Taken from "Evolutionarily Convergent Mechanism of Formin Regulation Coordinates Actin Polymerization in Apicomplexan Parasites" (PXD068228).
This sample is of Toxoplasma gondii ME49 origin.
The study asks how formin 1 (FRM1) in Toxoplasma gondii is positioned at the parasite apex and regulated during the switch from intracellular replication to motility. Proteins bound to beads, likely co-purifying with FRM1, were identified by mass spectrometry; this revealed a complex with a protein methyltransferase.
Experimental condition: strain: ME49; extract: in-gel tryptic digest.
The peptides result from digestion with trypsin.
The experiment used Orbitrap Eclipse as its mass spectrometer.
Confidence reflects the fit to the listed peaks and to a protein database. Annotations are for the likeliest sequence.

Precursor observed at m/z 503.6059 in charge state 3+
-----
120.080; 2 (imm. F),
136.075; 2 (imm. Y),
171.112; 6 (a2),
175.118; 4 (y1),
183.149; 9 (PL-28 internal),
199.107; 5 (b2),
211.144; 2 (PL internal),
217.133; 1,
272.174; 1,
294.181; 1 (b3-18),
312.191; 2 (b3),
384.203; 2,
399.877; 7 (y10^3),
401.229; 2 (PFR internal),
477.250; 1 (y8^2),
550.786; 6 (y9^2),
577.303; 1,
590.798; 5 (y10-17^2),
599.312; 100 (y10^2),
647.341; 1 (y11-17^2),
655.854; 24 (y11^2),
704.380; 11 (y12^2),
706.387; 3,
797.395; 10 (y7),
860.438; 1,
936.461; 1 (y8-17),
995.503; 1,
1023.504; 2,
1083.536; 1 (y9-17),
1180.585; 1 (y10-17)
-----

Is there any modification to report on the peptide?
No, nothing to report.

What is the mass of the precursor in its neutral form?
1507.796 Da, where the mass equals 3 times (m/z − 1.00728).

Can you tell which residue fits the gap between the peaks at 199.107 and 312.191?
The gap amounts to 113.084; the matching residue is leucine or isoleucine (L/I) at residue mass 113.084.

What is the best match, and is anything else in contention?
* TPLPFRPGGFTYR (0.99)